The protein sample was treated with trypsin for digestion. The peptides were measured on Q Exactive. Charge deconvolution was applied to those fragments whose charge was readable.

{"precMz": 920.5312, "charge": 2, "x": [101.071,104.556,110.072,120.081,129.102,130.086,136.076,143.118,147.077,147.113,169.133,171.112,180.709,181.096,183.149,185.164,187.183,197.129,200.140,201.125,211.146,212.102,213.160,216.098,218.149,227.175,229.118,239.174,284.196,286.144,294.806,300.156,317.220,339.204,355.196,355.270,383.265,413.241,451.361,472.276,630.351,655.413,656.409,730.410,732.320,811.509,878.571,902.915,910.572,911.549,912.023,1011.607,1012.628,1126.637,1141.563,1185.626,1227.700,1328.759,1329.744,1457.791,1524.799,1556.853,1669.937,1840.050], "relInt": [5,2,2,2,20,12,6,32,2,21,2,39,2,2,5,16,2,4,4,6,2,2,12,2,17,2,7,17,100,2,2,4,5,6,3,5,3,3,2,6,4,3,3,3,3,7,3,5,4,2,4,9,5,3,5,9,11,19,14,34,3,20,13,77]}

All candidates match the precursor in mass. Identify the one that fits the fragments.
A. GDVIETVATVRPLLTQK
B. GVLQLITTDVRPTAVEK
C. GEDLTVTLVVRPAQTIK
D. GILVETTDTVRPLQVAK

Option: D; peptide: GILVETTDTVRPLQVAK.

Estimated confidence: confident, 99%
Peak identities: 101.07 [Imm-Q], 129.10 [y1-H2O], 130.09 [y1-NH3], 143.12 [a2], 147.11 [y1], 171.11 [b2], 183.15 [internal-PL-CO], 185.16 [internal-LV-CO], 200.14 [y2-H2O], 201.13 [y2-NH3], 211.15 [internal-PL], 213.16 [internal-LV], 218.15 [y2], 227.18 [internal-IL], 229.12 [internal-VE], 284.20 [b3], 317.22 [y3], 339.20 [internal-PLQ], 355.27 [a4], 383.27 [b4], 655.41 [y6], 811.51 [y7], 910.57 [y8], 912.02 [parent-NH3++], 1126.64 [y10], 1185.63 [b11], 1227.70 [y11], 1328.76 [y12], 1457.79 [y13], 1556.85 [y14], 1669.94 [y15], 1840.05 [parent]